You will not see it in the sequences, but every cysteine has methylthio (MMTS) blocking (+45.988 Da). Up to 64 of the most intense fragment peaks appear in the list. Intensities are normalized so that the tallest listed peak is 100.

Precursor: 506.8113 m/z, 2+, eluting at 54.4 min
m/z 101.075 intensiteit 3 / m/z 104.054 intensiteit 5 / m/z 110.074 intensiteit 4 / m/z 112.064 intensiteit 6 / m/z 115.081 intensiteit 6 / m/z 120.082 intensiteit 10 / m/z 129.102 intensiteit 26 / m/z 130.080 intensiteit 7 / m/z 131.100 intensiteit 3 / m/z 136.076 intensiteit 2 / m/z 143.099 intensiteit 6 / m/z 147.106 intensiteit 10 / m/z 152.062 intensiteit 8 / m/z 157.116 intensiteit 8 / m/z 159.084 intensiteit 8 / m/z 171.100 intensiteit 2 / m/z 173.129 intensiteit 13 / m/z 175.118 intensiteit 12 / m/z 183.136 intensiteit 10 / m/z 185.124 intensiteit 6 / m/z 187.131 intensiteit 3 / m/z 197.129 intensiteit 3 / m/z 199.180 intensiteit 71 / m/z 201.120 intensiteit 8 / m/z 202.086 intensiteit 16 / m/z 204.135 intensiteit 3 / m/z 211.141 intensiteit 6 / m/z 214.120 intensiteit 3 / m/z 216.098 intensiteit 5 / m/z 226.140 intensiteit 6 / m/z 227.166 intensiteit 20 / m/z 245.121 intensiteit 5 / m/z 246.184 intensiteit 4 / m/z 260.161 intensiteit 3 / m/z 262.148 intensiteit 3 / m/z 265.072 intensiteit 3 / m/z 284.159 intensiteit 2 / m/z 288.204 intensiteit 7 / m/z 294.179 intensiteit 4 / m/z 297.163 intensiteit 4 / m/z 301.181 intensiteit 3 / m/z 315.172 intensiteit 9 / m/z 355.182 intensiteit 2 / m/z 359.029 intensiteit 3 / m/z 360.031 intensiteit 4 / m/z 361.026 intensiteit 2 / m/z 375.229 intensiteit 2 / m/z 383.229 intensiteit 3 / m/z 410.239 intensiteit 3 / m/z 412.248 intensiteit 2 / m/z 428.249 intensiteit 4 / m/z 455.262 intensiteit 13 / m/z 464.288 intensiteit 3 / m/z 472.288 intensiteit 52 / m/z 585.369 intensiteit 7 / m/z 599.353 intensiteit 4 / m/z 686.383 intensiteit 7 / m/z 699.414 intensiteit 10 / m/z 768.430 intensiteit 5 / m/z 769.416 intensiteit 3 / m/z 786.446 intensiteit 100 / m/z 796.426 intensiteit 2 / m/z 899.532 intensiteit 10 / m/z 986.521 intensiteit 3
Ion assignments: 175.118 [y1], 199.180 [a2], 245.121 [y2-NH3], 262.148 [y2], 375.229 [y3], 410.239 [b4-H2O], 428.249 [b4], 455.262 [y4-NH3], 472.288 [y4], 585.369 [y5], 699.414 [y6], 768.430 [y7-H2O], 769.416 [y7-NH3], 786.446 [y7], 899.532 [y8]
ID: IISNIPISR [70%] or ILSNIPISR [30%]
These differ only by I and L, which have the same mass.
Observed mass: 1011.608 Da

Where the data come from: Origin (species): Solanum tuberosum. The sample: material: tuber tissue. The digestion used trypsin. For these measurements the instrument was Q Exactive.